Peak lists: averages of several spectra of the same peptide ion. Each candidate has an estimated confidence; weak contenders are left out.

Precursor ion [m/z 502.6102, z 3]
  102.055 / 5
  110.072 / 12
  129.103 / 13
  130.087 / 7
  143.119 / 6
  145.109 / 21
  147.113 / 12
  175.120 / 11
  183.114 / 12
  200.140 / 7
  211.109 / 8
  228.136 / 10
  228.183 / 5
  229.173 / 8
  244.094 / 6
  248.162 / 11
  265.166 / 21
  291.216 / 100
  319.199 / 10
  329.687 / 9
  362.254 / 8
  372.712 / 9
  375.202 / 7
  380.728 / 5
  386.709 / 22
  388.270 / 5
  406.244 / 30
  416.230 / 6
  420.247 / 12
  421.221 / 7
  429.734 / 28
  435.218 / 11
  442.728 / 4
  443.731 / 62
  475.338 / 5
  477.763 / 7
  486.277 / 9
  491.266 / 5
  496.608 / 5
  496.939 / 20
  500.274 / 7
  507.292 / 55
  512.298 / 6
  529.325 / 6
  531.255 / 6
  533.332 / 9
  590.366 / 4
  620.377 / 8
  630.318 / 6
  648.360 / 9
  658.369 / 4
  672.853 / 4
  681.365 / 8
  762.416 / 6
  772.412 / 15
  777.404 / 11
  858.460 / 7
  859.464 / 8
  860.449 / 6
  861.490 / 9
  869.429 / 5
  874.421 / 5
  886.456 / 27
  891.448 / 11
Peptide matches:
- [iTRAQ4plex]-IRDENNLTDK[iTRAQ4plex]	99%
Modifications: an iTRAQ 4-plex tag on the N-terminus and an iTRAQ 4-plex tag on K10 | Calculated monoisotopic mass: 1504.8089 Da | Explained intensity: 60% | Backbone bonds with an ion: 7 of 9
Annotation:
- imm(E), 102.055
- whole tag, 145.109
- int NL-CO, 200.140
- int NL, 228.136
- int EN, 244.094
- b3 2+, 265.166
- y1, 291.216
- b4 2+, 329.687
- b5 2+, 386.709
- y2, 406.244
- b6-NH3 2+, 435.218
- b6 2+, 443.731
- b7-H2O 2+, 491.266
- precursor-H2O 3+, 496.608
- precursor-NH3 3+, 496.939
- b7 2+, 500.274
- y3, 507.292
- b3-NH3, 512.298
- b3, 529.325
- y4, 620.377
- b4, 658.369
- b5, 772.412
- a6, 858.460
- a6 M+1, 859.464
- b6-NH3, 869.429
- b6, 886.456

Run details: Origin (species): Plasmodium falciparum. Spectra were acquired by HCD fragmentation.